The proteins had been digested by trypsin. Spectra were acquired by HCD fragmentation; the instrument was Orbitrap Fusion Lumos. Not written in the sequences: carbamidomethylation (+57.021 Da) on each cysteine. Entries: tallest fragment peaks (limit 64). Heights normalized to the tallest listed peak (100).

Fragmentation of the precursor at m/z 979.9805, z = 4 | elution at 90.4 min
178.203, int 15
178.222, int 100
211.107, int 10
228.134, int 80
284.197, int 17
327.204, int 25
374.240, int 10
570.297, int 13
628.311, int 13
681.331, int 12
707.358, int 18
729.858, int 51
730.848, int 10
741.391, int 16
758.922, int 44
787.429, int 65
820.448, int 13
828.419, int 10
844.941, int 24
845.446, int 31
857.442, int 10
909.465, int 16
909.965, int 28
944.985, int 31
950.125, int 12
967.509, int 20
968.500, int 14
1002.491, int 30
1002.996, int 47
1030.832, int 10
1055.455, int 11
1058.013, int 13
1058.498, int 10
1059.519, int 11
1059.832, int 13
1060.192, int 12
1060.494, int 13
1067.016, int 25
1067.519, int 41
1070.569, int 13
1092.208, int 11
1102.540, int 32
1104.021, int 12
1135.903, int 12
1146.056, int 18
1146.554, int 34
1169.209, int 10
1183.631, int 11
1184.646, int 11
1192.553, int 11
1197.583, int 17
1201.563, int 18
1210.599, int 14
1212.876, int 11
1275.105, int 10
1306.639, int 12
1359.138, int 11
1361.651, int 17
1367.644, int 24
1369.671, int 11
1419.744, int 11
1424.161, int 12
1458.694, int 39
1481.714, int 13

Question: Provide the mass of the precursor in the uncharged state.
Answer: (m/z − 1.00728) × 4 = 3915.893 Da.

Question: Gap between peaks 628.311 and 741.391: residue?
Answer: The residue mass of leucine or isoleucine (L/I) is 113.084, which matches the gap of 113.080.

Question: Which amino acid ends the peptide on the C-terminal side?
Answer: K (lysine).

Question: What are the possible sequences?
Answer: LNVWDLSK(+114.04)IGEEQSAEDAEDGPPELLFIHGGHTAK
Confidence: 0.99

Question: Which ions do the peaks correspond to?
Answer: 211.107 is b2-NH3 | 228.134 is b2 | 327.204 is b3 | 570.297 is y6 | 628.311 is b5 | 707.358 is y7 | 741.391 is b6 | 758.922 is y14 2+ | 787.429 is y15 2+ | 820.448 is y8 | 828.419 is b7 | 844.941 is y16 2+ | 845.446 is y16 2+ iso1 | 857.442 is b14 2+ | 909.465 is y17 2+ | 909.965 is y17 2+ iso1 | 944.985 is y18 2+ | 967.509 is y9 | 1002.491 is y19 2+ | 1002.996 is y19 2+ iso1 | 1058.013 is y20-H2O 2+ | 1058.498 is y20-NH3 2+ | 1059.519 is y29 3+ | 1067.016 is y20 2+ | 1067.519 is y20 2+ iso1 | 1070.569 is b8 | 1102.540 is y21 2+ | 1146.056 is y22 2+ | 1146.554 is y22 2+ iso1 | 1183.631 is b9 | 1192.553 is b21-NH3 2+ | 1197.583 is y32 3+ | 1201.563 is y23-NH3 2+ | 1359.138 is y26-NH3 2+ | 1367.644 is y26 2+ | 1424.161 is y27 2+ | 1481.714 is b12-NH3

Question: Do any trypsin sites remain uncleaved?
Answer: No missed cleavages.